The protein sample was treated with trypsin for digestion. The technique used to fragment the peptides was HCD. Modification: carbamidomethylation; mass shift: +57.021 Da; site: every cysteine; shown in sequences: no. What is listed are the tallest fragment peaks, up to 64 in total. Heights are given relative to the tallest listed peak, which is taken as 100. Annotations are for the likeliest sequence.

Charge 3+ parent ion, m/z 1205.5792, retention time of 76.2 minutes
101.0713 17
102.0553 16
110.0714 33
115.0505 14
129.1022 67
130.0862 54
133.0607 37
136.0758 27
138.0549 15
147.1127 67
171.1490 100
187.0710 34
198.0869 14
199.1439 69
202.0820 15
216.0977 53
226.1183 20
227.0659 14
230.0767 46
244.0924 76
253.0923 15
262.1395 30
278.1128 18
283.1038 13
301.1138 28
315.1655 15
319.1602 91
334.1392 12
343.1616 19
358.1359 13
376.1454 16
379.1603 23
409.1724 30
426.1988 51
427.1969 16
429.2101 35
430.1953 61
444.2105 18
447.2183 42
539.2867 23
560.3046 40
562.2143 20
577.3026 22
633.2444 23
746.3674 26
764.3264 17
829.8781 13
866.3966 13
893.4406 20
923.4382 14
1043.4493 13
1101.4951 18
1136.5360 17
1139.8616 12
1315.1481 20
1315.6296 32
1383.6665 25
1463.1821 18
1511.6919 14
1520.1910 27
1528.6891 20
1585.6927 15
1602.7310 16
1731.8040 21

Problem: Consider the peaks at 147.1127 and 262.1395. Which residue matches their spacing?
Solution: The separation is 115.0268, consistent with aspartate (D) at residue mass 115.0269.

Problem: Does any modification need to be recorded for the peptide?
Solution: No, none.

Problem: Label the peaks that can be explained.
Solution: 147.1127 y1 +K, 262.1395 y2 +D, 319.1602 y3 +G, 447.2183 y4 +Q, 560.3046 y5 +I, 746.3674 y7 +GE, 893.4406 y8 +F, 1136.5360 y10 +NE, 1602.7310 y13 +YFR, 1731.8040 y14 +E, 866.3966 y14^2+, 1315.1481 y22^2+, 1383.6665 y23^2+ +H, 199.1439 b2 +VV, 577.3026 b5 +TNY, 1101.4951 b10, 129.1022 y1-H2O, 130.0862 y1-NH3, 429.2101 y4-H2O, 430.1953 y4-NH3, 764.3264 b14-NH3^2+, 171.1490 a2, 187.0710 int GE, 198.0869 int TN-H2O, 202.0820 int NS, 216.0977 int TN, 244.0924 int DQ, 253.0923 int HD, 278.1128 int NY, 301.1138 int QGD, 315.1655 int VTN, 334.1392 int EFG, 358.1359 int DQN, 379.1603 int TNY, 101.0713 imm Q, 102.0553 imm E, 110.0714 imm H, 136.0758 imm Y

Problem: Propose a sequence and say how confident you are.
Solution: VVTNYNSAHDQNSNLLIEYFRNEFGEIQGDK, 0.99

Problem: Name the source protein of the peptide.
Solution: Protein-glutamine gamma-glutamyltransferase 2 (TGM2, P21980), residues 297 to 327.

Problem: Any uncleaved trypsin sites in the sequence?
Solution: The peptide has 1, after R21.

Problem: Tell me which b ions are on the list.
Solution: b2, b5 and b10.